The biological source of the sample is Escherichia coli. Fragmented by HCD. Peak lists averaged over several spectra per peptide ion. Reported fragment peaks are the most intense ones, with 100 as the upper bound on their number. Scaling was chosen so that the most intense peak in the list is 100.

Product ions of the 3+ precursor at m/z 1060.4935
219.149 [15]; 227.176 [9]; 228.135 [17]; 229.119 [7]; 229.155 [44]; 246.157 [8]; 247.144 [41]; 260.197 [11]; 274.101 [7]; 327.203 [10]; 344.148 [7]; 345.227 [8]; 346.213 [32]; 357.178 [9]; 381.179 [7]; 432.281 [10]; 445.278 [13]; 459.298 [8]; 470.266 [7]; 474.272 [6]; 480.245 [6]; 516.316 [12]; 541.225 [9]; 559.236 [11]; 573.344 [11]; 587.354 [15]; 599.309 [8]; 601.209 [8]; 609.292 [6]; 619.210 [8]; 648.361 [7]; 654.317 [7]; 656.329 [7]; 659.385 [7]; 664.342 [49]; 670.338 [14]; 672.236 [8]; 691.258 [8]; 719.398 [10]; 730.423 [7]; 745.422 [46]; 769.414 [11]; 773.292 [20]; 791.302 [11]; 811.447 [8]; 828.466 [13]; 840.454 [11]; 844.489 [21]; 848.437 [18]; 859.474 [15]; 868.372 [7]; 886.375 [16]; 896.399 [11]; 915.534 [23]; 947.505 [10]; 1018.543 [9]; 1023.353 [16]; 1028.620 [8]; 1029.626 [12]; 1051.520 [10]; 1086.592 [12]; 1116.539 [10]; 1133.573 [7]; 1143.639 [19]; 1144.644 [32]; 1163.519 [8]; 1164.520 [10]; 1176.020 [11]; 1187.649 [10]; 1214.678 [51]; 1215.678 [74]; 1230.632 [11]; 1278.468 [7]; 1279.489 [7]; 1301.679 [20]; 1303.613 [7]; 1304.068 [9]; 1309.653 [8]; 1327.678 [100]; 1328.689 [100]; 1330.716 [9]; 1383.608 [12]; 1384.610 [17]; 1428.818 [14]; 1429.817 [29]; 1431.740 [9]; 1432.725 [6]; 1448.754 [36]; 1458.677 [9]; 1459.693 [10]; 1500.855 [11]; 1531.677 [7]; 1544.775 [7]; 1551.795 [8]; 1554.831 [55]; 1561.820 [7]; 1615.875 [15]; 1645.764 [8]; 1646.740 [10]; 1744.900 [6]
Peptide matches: {"FVINPGTPNAEC(cam)GVSYC(carb)PPDAVEATDTALK": "90%"}
Modified residues: carbamidomethylation on C12 and carbamylation on C17
Share of listed intensity explained: 29%
Bonds covered: 12 of 29
Protein match: Fe/S biogenesis protein NfuA (nfuA, P63020)
Protein positions: 28-57
Species: Escherichia coli
Order not fixed by the main ion series: F1-V2, I3-N4, P5-C17, T25-D26, T27-A28, L29-K30
Annotated peaks: 219.149 a_2, 247.144 b_2, 260.197 y_2, 327.203 internal-VIN, 381.179 internal-PPDA, 432.281 y_4, 474.272 b_4, 480.245 internal-PPDAV, 609.292 internal-PPDAVE, 648.361 y_6, 664.342 y_13²⁺, 719.398 y_7, 848.437 y_8, 947.505 y_9, 1018.543 y_10, 1116.539 y_11-NH3, 1133.573 y_11, 1230.632 y_12, 1309.653 y_13-H2O, 1327.678 y_13, 1328.689 y_13 M+1